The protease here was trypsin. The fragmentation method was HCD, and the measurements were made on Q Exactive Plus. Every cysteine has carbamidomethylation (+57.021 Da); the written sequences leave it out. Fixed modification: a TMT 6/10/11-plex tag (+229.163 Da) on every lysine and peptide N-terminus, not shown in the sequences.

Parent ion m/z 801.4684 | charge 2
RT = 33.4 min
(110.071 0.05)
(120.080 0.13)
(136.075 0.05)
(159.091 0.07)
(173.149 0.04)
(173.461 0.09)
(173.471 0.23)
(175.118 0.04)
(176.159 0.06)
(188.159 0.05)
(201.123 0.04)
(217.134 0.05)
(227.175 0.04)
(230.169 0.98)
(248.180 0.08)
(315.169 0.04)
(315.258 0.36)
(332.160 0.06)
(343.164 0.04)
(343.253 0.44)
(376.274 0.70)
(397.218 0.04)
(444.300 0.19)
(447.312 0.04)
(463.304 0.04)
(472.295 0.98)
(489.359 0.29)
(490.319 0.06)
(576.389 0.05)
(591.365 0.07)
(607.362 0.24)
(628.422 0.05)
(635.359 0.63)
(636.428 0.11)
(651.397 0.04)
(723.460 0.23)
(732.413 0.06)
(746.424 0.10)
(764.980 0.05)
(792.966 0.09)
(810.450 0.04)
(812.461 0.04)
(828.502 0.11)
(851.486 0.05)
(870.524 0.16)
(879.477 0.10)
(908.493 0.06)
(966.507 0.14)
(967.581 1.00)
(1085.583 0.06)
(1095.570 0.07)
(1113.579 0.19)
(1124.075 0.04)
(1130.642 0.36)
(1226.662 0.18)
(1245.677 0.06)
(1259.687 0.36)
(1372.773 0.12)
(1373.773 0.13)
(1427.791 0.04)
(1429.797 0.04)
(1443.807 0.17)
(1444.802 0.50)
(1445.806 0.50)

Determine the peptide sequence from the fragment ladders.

With m/z 801.4684 and charge 2+, the precursor has a neutral mass of 1600.922 Da.

y series, read from the C-terminus, beginning at water plus a proton (19.018):
y1 376.274: +357.256 = K(+229.16)
y2 489.359: +113.085 = L/I
y3 636.428: +147.069 = F
y4 723.460: +87.032 = S
y5 870.524: +147.064 = F
y6 967.581: +97.057 = P
y7 1130.642: +163.061 = Y
y8 1259.687: +129.045 = E
Beyond the last y ion, up to the whole peptide (MH+): 342.24 = L/I with the terminal +229.16

With a proton (1.007) as the starting point, the b ladder from the N-terminus reads:
b1 343.253: +342.246 = L/I with the terminal +229.16
b2 472.295: +129.042 = E
b3 635.359: +163.064 = Y
b4 732.413: +97.054 = P
b5 879.477: +147.064 = F
b6 966.507: +87.030 = S
b7 1113.579: +147.072 = F
b8 1226.662: +113.083 = L/I
The last b ion falls 357.26 short of MH+ minus water, which corresponds to K(+229.16)

The spectrum matches IEYPFSFIK, whose calculated mass is 1600.927 Da. Note that the steps do not separate L from I.

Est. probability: 99%
Fragment assignments: y1+ +K (376.274), y2+ +I (489.359), y3+ +F (636.428), y4+ +S (723.460), y5+ +F (870.524), y6+ +P (967.581), y7+ +Y (1130.642), y8+ +E (1259.687), b1+ +I (343.253), b2+ +E (472.295), b3+ +Y (635.359), b4+ +P (732.413), b5+ +F (879.477), b6+ +S (966.507), b7+ +F (1113.579), b8+ +I (1226.662), b7-H2O+ (1095.570), a1+ (315.258), a2+ (444.300), a3+ (607.362), a5+ (851.486), a7+ (1085.583), int PFS (332.160), immonium F (120.080), immonium Y (136.075), whole tag (230.169)